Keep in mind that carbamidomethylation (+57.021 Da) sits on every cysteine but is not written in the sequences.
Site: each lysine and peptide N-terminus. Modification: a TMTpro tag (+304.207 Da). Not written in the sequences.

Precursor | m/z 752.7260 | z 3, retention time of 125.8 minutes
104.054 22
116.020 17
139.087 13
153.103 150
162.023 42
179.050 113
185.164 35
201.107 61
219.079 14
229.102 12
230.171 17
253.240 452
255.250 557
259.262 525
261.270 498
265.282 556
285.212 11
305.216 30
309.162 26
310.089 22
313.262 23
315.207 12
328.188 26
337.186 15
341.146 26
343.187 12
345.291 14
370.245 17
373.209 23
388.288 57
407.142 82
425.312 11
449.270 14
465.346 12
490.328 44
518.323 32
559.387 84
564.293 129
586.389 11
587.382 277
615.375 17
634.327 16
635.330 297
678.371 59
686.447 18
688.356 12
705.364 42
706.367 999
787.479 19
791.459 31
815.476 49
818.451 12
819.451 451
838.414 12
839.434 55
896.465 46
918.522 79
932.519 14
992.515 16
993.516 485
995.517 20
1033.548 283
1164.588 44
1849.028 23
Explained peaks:
| m/z | ion |
|---|---|
| 179.050 | y1 +C |
| 310.089 | y2 +M |
| 407.142 | y3 +P |
| 839.434 | y4 +K |
| 896.465 | y5 +G |
| 993.516 | y6 +P |
| 449.270 | b2 +SG |
| 564.293 | b3 +D |
| 635.330 | b4 +A |
| 706.367 | b5 +A |
| 819.451 | b6 +I |
| 918.522 | b7 +V |
| 1033.548 | b8 +D |
| 1164.588 | b9 +M |
| 688.356 | b5-18 |
| 678.371 | a5 |
| 791.459 | a6 |
| 201.107 | int(PM-28) |
| 229.102 | int(PM) |
| 328.188 | int(IVD) |
| 490.328 | int(GK) |
| 587.382 | int(PGK) |
| 686.447 | int(VPGK) |
| 815.476 | int(PGKPM) |
| 104.054 | immonium M |
| 305.216 | cleaved tag |
Candidates, best first:
* SGDAAIVDMVPGKPMC | 99%
Modifications: only the fixed ones
Chemical formula: C84[13C]14H164N20[15N]4O29S3
Precursor error: -2.1 ppm
Explained intensity: 52%
Stretches of unproven order: S1-G2

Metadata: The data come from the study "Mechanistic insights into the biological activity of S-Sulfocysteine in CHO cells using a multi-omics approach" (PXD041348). The sample is from Cricetulus griseus. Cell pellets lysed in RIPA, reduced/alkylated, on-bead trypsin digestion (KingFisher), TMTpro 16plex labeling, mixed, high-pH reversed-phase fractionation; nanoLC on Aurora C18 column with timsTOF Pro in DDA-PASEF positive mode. Recorded for this sample: run type: fraction series; strain: CHO-K1 GS; material: cells; extract: tryptic peptides, high pH reversed-phase fraction; fraction: fraction 3. Enzyme: trypsin. The instrument used was timsTOF Pro.